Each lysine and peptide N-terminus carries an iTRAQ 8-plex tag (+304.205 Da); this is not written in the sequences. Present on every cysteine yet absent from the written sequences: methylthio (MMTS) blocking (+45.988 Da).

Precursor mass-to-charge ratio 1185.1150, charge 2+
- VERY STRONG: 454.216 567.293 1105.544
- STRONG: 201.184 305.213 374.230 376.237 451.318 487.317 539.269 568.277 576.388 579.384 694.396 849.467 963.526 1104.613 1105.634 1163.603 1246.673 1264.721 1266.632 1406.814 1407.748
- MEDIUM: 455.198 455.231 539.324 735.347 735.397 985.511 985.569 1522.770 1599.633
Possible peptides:
  CIPALDSLTPANEDQK - very likely, 90%
Modifications: only the fixed ones
Calculated mass: 2368.2228 Da
Matched intensity: 37%
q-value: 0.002
Protein's organism: Homo sapiens
Neutral mass: 2368.215 Da
Labelled peaks:
305.213	cleaved tag
451.318	y1
454.216	b1
567.293	b2
579.384	y2
694.396	y3
735.397	b4
1163.603	b8

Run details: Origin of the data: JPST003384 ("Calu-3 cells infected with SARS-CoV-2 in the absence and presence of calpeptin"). organism=Homo sapiens. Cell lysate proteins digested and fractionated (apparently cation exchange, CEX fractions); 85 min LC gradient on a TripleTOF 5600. The sample: strain: Calu-3; material: cells. The protease here was trypsin. Instrument used: TripleTOF 5600.